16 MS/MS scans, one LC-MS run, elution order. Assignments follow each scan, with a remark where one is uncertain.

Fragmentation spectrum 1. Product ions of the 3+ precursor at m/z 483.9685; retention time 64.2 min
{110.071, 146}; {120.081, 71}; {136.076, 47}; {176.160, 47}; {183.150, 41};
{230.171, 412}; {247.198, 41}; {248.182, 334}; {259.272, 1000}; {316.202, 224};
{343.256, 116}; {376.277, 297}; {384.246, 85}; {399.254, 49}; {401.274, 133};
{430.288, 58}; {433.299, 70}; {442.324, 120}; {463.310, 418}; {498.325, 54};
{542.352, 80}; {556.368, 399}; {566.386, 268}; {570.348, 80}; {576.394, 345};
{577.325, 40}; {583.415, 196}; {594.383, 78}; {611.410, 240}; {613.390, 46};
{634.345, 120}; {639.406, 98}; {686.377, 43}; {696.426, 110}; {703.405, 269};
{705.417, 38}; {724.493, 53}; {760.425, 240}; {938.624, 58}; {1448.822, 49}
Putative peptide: [TMT6plex]-LVNM[Oxidation]GLLSK[TMT6plex] selected as M+1
Estimated probability: 0.99
Protein: Asparagine synthetase [glutamine-hydrolyzing] 2 (asnH, P42113)
Assigned peaks:
m/z 230.171: tag ion
m/z 343.256: b1
m/z 376.277: y1
m/z 442.324: b2
m/z 463.310: y2
m/z 556.368: b3
m/z 576.394: y3
m/z 639.406: b4-CH4SO
m/z 686.377: b4-NH3
m/z 696.426: b5-CH4SO
m/z 703.405: b4
m/z 760.425: b5

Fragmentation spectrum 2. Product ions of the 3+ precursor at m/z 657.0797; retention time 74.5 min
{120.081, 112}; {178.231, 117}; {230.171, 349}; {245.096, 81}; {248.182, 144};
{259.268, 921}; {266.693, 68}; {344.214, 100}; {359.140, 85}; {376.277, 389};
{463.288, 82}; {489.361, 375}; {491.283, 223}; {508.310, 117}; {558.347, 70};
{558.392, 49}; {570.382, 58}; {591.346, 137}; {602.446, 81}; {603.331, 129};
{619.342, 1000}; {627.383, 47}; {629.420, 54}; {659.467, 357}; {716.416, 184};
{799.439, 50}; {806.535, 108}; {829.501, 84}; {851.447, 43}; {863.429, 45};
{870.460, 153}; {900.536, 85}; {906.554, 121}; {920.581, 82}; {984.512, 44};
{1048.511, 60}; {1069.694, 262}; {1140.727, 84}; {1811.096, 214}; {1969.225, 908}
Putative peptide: [TMT6plex]-STANLLAPIIVN[Deamidated]RK[TMT6plex]
Estimated probability: 0.70
Assigned peaks:
m/z 230.171: tag ion
m/z 266.693: y2++
m/z 376.277: y1
m/z 603.331: b4
m/z 716.416: b5
m/z 829.501: b6
m/z 900.536: b7
m/z 1069.694: y7
m/z 1140.727: y8
m/z 1969.225: p

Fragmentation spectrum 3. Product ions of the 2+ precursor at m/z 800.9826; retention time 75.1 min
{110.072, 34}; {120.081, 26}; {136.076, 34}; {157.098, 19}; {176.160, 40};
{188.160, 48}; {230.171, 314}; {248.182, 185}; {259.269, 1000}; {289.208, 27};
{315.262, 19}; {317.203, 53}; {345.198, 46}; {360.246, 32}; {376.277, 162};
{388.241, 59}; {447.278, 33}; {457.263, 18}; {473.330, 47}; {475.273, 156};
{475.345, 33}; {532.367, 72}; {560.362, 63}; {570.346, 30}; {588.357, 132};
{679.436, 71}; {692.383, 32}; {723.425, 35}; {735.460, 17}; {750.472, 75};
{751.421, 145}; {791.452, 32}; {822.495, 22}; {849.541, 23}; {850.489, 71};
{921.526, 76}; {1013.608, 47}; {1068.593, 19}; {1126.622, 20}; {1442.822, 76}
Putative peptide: [TMT6plex]-SASIYVAFGVK[TMT6plex] selected as M+1
Estimated probability: 0.99
Protein: Isoleucine--tRNA ligase (ileS, Q45477)
Assigned peaks:
m/z 120.081: immonium F
m/z 136.076: immonium Y
m/z 230.171: tag ion
m/z 289.208: a1
m/z 317.203: b1
m/z 360.246: a2
m/z 376.277: y1
m/z 388.241: b2
m/z 447.278: a3
m/z 457.263: b3-H2O
m/z 475.273: b3
m/z 475.345: y2
m/z 532.367: y3
m/z 560.362: a4
m/z 570.346: b4-H2O
m/z 588.357: b4
m/z 679.436: y4
m/z 723.425: a5
m/z 750.472: y5
m/z 751.421: b5
m/z 822.495: a6
m/z 849.541: y6
m/z 850.489: b6
m/z 921.526: b7
m/z 1068.593: b8

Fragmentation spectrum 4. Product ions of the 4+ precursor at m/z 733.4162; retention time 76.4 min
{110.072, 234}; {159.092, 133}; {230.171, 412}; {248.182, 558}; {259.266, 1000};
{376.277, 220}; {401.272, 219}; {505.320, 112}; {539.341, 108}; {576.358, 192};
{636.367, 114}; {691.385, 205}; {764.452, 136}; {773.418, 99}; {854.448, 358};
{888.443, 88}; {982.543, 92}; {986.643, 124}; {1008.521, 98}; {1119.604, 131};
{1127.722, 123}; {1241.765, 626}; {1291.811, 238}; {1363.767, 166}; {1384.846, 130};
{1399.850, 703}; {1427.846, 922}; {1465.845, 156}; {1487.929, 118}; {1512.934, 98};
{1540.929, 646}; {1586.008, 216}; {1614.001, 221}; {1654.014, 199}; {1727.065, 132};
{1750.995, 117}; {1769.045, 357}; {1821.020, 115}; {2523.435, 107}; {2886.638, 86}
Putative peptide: [TMT6plex]-AFLN[Deamidated]DK[TMT6plex]TNTITAAPTFPQYK[TMT6plex] selected as M+1
Estimated probability: 0.35
Other possibilities: [TMT6plex]-AFLNDK[TMT6plex]TN[Deamidated]TITAAPTFPQYK[TMT6plex] selected as M+1, 0.30; [TMT6plex]-AFLNDK[TMT6plex]TNTITAAPTFPQYK[TMT6plex] selected as M+2, 0.05
Either deamidation, or the instrument picked a heavier isotope.
Assigned peaks under the best match:
m/z 230.171: tag ion
m/z 376.277: y1
m/z 539.341: y2
m/z 764.452: y4
m/z 1363.767: b8
m/z 1821.020: b13

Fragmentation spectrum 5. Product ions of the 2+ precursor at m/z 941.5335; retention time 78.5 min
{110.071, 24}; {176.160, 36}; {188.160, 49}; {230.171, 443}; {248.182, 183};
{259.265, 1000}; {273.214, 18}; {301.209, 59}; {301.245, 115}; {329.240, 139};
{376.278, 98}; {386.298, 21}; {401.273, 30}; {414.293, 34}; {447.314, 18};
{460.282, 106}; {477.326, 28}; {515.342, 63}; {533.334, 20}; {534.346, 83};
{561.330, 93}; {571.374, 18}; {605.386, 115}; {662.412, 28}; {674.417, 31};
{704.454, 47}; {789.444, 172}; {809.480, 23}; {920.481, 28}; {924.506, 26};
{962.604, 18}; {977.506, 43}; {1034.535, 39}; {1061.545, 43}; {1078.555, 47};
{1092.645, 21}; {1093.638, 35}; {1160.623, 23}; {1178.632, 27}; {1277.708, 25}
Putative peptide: [TMT6plex]-VMTLDMGTVVAGTK[TMT6plex] selected as M+1
Estimated probability: 0.99
Protein: Negative regulator of genetic competence ClpC/MecB (clpC, P37571)
Assigned peaks:
m/z 230.171: tag ion
m/z 301.245: a1
m/z 329.240: b1
m/z 376.278: y1
m/z 460.282: b2
m/z 477.326: y2
m/z 533.334: a3
m/z 534.346: y3
m/z 561.330: b3
m/z 605.386: y4
m/z 674.417: b4
m/z 704.454: y5
m/z 789.444: b5
m/z 920.481: b6
m/z 977.506: b7
m/z 1078.555: b8
m/z 1092.645: y9
m/z 1093.638: y9 M+1

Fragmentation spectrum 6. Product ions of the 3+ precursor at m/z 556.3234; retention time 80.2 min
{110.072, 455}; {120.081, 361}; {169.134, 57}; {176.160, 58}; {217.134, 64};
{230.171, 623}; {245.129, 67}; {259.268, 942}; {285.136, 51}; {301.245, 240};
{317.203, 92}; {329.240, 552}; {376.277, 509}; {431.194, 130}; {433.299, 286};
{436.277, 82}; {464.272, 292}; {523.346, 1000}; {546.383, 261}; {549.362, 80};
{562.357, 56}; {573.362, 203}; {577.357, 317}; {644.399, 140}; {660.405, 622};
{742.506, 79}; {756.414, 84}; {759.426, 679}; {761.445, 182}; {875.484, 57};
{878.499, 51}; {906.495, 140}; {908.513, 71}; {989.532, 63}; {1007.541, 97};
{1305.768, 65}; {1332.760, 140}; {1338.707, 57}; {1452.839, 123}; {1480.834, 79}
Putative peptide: [TMT6plex]-VPFAN[Deamidated]FTHFK[TMT6plex]
Estimated probability: 0.90
Protein: Uncharacterized zinc-type alcohol dehydrogenase-like protein AdhB (adhB, O06012)
Assigned peaks:
m/z 110.072: immonium H
m/z 120.081: immonium F
m/z 217.134: int PF-CO
m/z 230.171: tag ion
m/z 245.129: int PF
m/z 285.136: int HF
m/z 301.245: a1
m/z 329.240: b1
m/z 376.277: y1
m/z 431.194: int PFAN[Deamidated]
m/z 523.346: y2
m/z 573.362: b3
m/z 644.399: b4
m/z 660.405: y3
m/z 759.426: b5
m/z 878.499: a6
m/z 906.495: b6
m/z 989.532: b7-H2O
m/z 1007.541: b7
m/z 1338.707: y9

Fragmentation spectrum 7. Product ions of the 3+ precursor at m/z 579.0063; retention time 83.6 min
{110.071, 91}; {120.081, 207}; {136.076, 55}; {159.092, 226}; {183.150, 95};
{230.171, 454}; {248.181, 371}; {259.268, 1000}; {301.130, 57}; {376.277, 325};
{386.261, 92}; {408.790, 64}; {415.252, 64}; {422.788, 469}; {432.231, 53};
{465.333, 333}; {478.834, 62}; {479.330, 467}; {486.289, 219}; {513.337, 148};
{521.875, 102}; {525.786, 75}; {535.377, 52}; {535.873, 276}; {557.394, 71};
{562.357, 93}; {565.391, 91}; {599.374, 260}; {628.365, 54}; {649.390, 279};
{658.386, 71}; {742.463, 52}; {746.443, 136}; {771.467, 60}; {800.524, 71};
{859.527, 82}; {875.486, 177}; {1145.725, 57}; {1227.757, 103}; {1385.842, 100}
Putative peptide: [TMT6plex]-GQAIFEPISWK[TMT6plex] selected as M+1
Estimated probability: 0.99
Protein: Probable oxidoreductase YoaE (yoaE, C0SP82)
Assigned peaks:
m/z 120.081: immonium F
m/z 159.092: immonium W
m/z 230.171: tag ion
m/z 376.277: y1
m/z 415.252: b2
m/z 486.289: b3
m/z 562.357: y2
m/z 599.374: b4
m/z 649.390: y3
m/z 746.443: b5
m/z 859.527: y5
m/z 875.486: b6

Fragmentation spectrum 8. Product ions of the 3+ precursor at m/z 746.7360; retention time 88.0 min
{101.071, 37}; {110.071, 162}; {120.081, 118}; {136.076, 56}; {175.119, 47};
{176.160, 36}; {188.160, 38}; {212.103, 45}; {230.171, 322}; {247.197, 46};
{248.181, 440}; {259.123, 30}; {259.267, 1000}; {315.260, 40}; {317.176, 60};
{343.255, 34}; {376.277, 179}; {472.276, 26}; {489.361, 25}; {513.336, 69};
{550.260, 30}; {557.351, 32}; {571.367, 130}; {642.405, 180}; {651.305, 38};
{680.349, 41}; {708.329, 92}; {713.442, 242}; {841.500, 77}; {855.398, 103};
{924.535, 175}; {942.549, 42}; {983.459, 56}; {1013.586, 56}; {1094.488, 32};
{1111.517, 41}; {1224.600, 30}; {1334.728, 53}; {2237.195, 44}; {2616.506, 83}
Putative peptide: [TMT6plex]-LIDAAQTALQQFGTGSSGSR selected as M+1
Estimated probability: 0.90
Protein: 8-amino-7-oxononanoate synthase 2 (bioF, P53556)
Assigned peaks:
m/z 101.071: immonium Q
m/z 120.081: immonium F
m/z 175.119: y1
m/z 230.171: tag ion
m/z 315.260: a1
m/z 343.255: b1
m/z 550.260: y6
m/z 571.367: b3
m/z 642.405: b4
m/z 651.305: y7
m/z 708.329: y8
m/z 713.442: b5
m/z 841.500: b6
m/z 855.398: y9
m/z 924.535: b7-H2O
m/z 942.549: b7
m/z 983.459: y10
m/z 1013.586: b8
m/z 1094.488: y11-NH3
m/z 1111.517: y11
m/z 1224.600: y12

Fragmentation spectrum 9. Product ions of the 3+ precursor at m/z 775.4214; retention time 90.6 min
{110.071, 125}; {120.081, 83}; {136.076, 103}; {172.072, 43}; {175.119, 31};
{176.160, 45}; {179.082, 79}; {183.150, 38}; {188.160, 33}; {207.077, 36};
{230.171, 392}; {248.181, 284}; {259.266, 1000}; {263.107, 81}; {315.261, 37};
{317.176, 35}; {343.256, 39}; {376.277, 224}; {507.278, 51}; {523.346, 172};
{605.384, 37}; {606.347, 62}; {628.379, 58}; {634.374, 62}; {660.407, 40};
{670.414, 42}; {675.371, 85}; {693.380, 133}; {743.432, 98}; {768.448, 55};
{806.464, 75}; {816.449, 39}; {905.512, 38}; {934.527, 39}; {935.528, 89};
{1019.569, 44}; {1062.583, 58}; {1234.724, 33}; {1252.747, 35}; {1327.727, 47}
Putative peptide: [TMT6plex]-YNVSLQQLMELN[Deamidated]HFK[TMT6plex] selected as M+1
Estimated probability: 0.80
Other possibilities: [TMT6plex]-YNVSLQQLMELNHFK[TMT6plex] selected as M+2, 0.05
Either deamidation, or the instrument picked a heavier isotope.
Protein: Spore protein YkvP (ykvP, O31681)
Assigned peaks under the best match:
m/z 110.071: immonium H
m/z 120.081: immonium F
m/z 136.076: immonium Y
m/z 230.171: tag ion
m/z 376.277: y1
m/z 507.278: b2
m/z 523.346: y2
m/z 606.347: b3
m/z 660.407: y3
m/z 675.371: b4-H2O
m/z 693.380: b4
m/z 806.464: b5
m/z 934.527: b6
m/z 935.528: b6 M+1
m/z 1062.583: b7

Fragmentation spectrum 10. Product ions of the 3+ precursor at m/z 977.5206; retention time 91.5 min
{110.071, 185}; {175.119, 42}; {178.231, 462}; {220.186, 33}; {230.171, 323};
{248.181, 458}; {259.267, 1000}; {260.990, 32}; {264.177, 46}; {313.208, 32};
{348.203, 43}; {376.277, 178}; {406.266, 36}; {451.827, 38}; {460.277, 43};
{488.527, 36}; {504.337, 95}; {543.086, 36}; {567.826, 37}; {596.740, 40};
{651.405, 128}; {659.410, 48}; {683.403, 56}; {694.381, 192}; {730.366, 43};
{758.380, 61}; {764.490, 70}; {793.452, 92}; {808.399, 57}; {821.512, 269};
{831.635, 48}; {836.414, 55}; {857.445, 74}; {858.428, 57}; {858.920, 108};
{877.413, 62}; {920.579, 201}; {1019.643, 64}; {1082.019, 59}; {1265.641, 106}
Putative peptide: [TMT6plex]-M[Oxidation]FYAVQQSEHTETLVVGLFQK[TMT6plex] selected as M+1
Estimated probability: 0.80
Other possibilities: [TMT6plex]-M[Oxidation]FYAVQQ[Deamidated]SEHTETLVVGLFQK[TMT6plex], 0.05
Either deamidation, or the instrument picked a heavier isotope.
Protein: Probable cytosol aminopeptidase (pepA, O32106)
Assigned peaks under the best match:
m/z 110.071: immonium H
m/z 230.171: tag ion
m/z 376.277: y1
m/z 460.277: b2-CH4SO
m/z 504.337: y2
m/z 651.405: y3
m/z 694.381: b4-CH4SO
m/z 758.380: b4
m/z 764.490: y4
m/z 793.452: b5-CH4SO
m/z 821.512: y5
m/z 857.445: b5
m/z 920.579: y6
m/z 1019.643: y7
m/z 1265.641: b9-CH4SO

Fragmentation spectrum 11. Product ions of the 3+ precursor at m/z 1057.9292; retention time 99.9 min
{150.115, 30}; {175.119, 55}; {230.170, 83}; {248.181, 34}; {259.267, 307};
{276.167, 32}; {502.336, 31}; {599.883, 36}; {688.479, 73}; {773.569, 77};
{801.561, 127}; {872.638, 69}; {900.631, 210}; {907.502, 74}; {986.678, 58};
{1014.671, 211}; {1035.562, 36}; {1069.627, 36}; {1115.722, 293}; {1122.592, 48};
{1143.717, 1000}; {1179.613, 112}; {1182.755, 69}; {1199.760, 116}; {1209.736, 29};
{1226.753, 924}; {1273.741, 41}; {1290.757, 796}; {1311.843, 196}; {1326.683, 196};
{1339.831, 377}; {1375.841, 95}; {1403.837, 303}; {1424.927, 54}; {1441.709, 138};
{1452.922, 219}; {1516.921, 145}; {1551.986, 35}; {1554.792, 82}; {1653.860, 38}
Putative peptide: [TMT6plex]-TK[TMT6plex]LVNEM[Oxidation]ILVLDFGSQYNQLITR selected as M+2
Estimated probability: 0.99
Protein: GMP synthase [glutamine-hydrolyzing] (guaA, P29727)
Assigned peaks:
m/z 175.119: y1
m/z 230.170: tag ion
m/z 276.167: y2
m/z 502.336: y4
m/z 688.479: b2
m/z 773.569: a3
m/z 801.561: b3
m/z 872.638: a4
m/z 900.631: b4
m/z 907.502: y7
m/z 986.678: a5
m/z 1014.671: b5
m/z 1035.562: y8
m/z 1115.722: a6
m/z 1122.592: y9
m/z 1143.717: b6
m/z 1179.613: y10
m/z 1226.753: b7-CH4SO
m/z 1290.757: b7
m/z 1326.683: y11
m/z 1339.831: b8-CH4SO
m/z 1375.841: a8
m/z 1403.837: b8
m/z 1441.709: y12
m/z 1452.922: b9-CH4SO
m/z 1516.921: b9
m/z 1551.986: b10-CH4SO
m/z 1554.792: y13
m/z 1653.860: y14

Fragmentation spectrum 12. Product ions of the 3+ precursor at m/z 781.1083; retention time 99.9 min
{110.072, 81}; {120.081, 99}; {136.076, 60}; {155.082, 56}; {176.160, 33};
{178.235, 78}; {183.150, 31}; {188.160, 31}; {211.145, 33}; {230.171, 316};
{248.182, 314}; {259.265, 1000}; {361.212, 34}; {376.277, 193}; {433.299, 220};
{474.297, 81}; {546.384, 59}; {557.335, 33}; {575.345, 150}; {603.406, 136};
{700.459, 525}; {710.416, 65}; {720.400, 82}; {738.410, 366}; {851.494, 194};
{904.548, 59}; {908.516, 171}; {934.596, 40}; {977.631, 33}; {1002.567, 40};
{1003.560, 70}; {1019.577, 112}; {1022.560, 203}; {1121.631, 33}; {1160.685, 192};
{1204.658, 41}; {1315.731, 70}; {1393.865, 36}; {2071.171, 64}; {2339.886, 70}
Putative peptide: [TMT6plex]-MLTYIGNVTVN[Deamidated]GFPGIGK[TMT6plex] selected as M+1
Estimated probability: 0.90
Protein: Pyruvate carboxylase (pyc, Q9KWU4)
Assigned peaks:
m/z 120.081: immonium F
m/z 136.076: immonium Y
m/z 155.082: int PG
m/z 230.171: tag ion
m/z 361.212: b1
m/z 376.277: y1
m/z 433.299: y2
m/z 474.297: b2
m/z 546.384: y3
m/z 557.335: b3-H2O
m/z 575.345: b3
m/z 603.406: y4
m/z 700.459: y5
m/z 710.416: a4
m/z 720.400: b4-H2O
m/z 738.410: b4
m/z 851.494: b5
m/z 904.548: y7
m/z 908.516: b6
m/z 1019.577: y8
m/z 1022.560: b7
m/z 1121.631: b8
m/z 1204.658: b9-H2O

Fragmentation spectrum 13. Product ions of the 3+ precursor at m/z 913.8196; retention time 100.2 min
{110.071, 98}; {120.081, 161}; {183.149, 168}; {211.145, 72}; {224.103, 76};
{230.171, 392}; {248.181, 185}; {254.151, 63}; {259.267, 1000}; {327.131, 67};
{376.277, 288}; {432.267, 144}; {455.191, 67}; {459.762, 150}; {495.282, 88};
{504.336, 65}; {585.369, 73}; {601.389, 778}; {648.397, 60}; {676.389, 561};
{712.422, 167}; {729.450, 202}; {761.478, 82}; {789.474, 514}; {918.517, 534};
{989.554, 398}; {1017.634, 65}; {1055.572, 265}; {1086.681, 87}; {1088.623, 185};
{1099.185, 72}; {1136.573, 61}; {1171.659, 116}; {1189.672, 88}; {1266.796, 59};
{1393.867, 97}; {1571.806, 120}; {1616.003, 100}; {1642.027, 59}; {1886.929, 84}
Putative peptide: [TMT6plex]-TTPFIEAVTFFNSPGGN[Deamidated]QPQK[TMT6plex]
Estimated probability: 0.90
Protein: Uncharacterized FAD-linked oxidoreductase YgaK (ygaK, Q796Y5)
Assigned peaks:
m/z 120.081: immonium F
m/z 230.171: tag ion
m/z 327.131: int PGGN[Deamidated]
m/z 376.277: y1
m/z 432.267: b2
m/z 455.191: int PGGN[Deamidated]Q
m/z 504.336: y2
m/z 601.389: y3
m/z 648.397: a4
m/z 676.389: b4
m/z 712.422: y4-NH3
m/z 729.450: y4
m/z 761.478: a5
m/z 789.474: b5
m/z 918.517: b6
m/z 989.554: b7
m/z 1055.572: y8
m/z 1088.623: b8
m/z 1171.659: b9-H2O
m/z 1189.672: b9

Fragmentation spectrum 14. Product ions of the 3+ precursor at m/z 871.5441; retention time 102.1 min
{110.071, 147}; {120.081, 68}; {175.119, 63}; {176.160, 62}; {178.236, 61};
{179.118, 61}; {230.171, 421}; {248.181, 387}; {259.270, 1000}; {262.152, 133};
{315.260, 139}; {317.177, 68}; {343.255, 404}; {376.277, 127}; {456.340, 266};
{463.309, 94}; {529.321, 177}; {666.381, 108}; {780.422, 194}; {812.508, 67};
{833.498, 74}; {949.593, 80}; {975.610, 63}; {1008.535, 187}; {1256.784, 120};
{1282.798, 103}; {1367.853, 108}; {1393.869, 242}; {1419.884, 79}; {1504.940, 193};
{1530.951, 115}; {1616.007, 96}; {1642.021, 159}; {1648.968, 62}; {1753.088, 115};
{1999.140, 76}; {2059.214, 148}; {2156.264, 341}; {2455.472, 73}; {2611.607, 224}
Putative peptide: [TMT6plex]-LLPPLTVTK[TMT6plex]DEIAEAVSK[TMT6plex] selected as M+1
Estimated probability: 0.65
Assigned peaks:
m/z 230.171: tag ion
m/z 315.260: a1
m/z 343.255: b1
m/z 376.277: y1
m/z 456.340: b2
m/z 463.309: y2
m/z 833.498: y6
m/z 1648.968: y11
m/z 2059.214: y15
m/z 2156.264: y16
m/z 2611.607: p

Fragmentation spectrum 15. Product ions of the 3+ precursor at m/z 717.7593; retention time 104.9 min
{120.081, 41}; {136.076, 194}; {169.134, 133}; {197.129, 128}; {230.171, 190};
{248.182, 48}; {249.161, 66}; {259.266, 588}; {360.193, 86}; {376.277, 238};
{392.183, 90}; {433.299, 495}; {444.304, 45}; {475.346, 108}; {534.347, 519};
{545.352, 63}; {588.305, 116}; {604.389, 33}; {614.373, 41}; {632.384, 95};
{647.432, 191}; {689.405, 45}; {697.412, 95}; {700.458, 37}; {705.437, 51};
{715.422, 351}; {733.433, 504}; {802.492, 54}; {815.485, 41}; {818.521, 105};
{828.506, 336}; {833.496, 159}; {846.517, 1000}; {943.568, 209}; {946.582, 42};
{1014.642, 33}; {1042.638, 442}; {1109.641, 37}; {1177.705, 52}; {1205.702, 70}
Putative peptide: [TMT6plex]-TLTSTLPVYLN[Deamidated]ALTGK[TMT6plex]
Estimated probability: 0.98
Protein: Protein translocase subunit SecA (secA, P28366)
Assigned peaks:
m/z 136.076: immonium Y
m/z 169.134: int PV-CO
m/z 197.129: int PV
m/z 230.171: tag ion
m/z 360.193: int PVY
m/z 376.277: y1
m/z 392.183: int YLN[Deamidated]
m/z 433.299: y2
m/z 444.304: b2
m/z 534.347: y3
m/z 545.352: b3
m/z 588.305: int PVYLN[Deamidated]
m/z 604.389: a4
m/z 614.373: b4-H2O
m/z 632.384: b4
m/z 647.432: y4
m/z 700.458: y5-H2O
m/z 705.437: a5
m/z 715.422: b5-H2O
m/z 733.433: b5
m/z 815.485: y6-H2O
m/z 818.521: a6
m/z 828.506: b6-H2O
m/z 833.496: y6
m/z 846.517: b6
m/z 943.568: b7
m/z 946.582: y7
m/z 1014.642: a8
m/z 1042.638: b8
m/z 1109.641: y8
m/z 1177.705: a9
m/z 1205.702: b9

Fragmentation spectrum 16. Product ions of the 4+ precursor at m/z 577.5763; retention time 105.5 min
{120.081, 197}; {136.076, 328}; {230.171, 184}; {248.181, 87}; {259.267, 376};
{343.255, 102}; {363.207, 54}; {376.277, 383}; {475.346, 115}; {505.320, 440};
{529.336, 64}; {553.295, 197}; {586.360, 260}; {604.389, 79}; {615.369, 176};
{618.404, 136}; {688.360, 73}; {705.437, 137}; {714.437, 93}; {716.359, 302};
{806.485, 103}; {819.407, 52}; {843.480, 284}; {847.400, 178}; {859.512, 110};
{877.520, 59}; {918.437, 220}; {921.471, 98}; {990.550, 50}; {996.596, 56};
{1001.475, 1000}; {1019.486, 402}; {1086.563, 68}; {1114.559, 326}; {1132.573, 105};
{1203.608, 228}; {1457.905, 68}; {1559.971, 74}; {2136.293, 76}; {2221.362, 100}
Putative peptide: [TMT6plex]-HADYMATLALIATSIEK[TMT6plex] selected as M+1
Estimated probability: 0.99
Protein: Adenylosuccinate lyase (purB, P12047)
Assigned peaks:
m/z 136.076: immonium Y
m/z 230.171: tag ion
m/z 376.277: y1
m/z 505.320: y2
m/z 553.295: b3
m/z 618.404: y3
m/z 688.360: a4
m/z 705.437: y4
m/z 716.359: b4
m/z 806.485: y5
m/z 819.407: a5
m/z 847.400: b5
m/z 859.512: y6-H2O
m/z 877.520: y6
m/z 918.437: b6
m/z 1001.475: b7-H2O
m/z 1019.486: b7
m/z 1114.559: b8-H2O
m/z 1132.573: b8
m/z 1203.608: b9

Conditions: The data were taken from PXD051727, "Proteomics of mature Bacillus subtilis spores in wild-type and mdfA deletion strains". Sampled organism(s): Bacillus subtilis PY79. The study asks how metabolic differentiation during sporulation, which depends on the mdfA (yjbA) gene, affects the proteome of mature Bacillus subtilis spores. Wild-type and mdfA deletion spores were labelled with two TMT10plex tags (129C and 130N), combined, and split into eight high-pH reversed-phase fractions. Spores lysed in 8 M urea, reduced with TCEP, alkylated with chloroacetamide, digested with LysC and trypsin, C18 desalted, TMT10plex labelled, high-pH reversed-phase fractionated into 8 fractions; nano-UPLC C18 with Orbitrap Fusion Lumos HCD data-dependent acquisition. The sample: strain: PY79; material: mature spores; extract: high pH reversed-phase peptide fraction; fraction: 7. The digestion used trypsin.